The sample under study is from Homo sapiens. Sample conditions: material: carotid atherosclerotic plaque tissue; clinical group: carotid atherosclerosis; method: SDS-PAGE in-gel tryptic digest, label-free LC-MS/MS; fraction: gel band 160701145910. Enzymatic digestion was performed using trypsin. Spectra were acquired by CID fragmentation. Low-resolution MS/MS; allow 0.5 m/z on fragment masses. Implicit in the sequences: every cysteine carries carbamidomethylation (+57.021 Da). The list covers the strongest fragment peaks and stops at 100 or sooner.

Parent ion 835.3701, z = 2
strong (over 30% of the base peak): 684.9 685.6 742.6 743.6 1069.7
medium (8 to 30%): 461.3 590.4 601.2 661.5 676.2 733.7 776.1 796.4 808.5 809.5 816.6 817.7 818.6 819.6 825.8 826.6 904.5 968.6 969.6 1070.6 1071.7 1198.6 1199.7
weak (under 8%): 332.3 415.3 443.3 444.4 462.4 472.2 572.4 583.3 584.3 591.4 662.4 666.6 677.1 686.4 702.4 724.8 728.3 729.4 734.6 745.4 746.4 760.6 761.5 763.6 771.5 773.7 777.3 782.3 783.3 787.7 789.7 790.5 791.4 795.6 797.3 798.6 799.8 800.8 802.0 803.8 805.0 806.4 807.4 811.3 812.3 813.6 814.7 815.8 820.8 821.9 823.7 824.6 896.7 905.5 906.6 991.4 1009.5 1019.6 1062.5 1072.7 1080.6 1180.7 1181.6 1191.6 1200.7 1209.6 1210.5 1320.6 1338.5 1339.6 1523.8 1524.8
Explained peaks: 332.3 y3 +GKK, 461.3 y4 +E, 590.4 y5 +E, 661.5 y6 +A, 808.5 y7 +F, 968.6 y8 +C, 1069.7 y9 +T, 1198.6 y10 +E, 684.9 y11²⁺ +K(ac), 742.6 y12²⁺ +D, 472.2 b4, 601.2 b5 +E, 702.4 b6 +T, 1009.5 b8 +CF, 1080.6 b9 +A, 1209.6 b10 +E, 1338.5 b11 +E, 1523.8 b13 +GK, 443.3 y4-H2O, 572.4 y5-H2O, 790.5 y7-H2O, 1180.7 y10-H2O, 583.3 b5-H2O, 991.4 b8-H2O, 1062.5 b9-H2O, 1191.6 b10-H2O, 1320.6 b11-H2O, 826.6 precursor-H2O²⁺, 462.4 y4 M+1, 591.4 y5 M+1, 662.4 y6 M+1, 809.5 y7 M+1, 969.6 y8 M+1, 1070.6 y9 M+1, 1199.7 y10 M+1, 1210.5 b10 M+1, 1339.6 b11 M+1, 1524.8 b13 M+1
Plausible peptides:
  ADDK(ac)ETCFAEEGKK | good
Elemental formula: C69H108N18O28S
Calculated monoisotopic mass: 1668.7301 Da
Precursor error: -2.7 ppm
Cleavages seen: 11 of 13
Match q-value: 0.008
Organism: Homo sapiens
Order taken from the database: A1-D2, G12-K13